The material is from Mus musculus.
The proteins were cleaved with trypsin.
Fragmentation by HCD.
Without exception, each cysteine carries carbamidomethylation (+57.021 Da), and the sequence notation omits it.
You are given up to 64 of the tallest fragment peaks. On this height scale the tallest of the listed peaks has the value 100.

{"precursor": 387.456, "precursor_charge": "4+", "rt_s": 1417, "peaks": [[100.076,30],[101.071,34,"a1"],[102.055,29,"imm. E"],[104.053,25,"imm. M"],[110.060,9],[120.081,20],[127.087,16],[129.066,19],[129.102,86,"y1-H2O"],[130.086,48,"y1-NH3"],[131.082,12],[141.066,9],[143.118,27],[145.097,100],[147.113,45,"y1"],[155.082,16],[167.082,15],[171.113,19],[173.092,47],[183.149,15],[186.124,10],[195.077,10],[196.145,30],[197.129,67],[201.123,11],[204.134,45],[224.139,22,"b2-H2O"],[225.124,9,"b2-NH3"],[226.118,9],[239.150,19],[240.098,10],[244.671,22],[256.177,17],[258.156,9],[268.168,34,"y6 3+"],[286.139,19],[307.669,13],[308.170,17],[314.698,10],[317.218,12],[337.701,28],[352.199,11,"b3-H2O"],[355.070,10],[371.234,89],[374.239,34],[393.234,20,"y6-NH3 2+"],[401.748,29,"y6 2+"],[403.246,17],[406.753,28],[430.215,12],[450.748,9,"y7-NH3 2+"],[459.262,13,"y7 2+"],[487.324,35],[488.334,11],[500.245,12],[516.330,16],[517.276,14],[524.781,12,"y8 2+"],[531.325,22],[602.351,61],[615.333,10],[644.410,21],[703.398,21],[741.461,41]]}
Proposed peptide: QLQEMDERRTIK 90%
Modified residues: none
Formula: C63H111N21O22S
Monoisotopic mass: 1545.7933 Da
From protein: Formin-binding protein 1-like (Fnbp1l, Q8K012)
Residues: 214-225
Residues whose order the peaks leave open: Q1-E4, E7-I11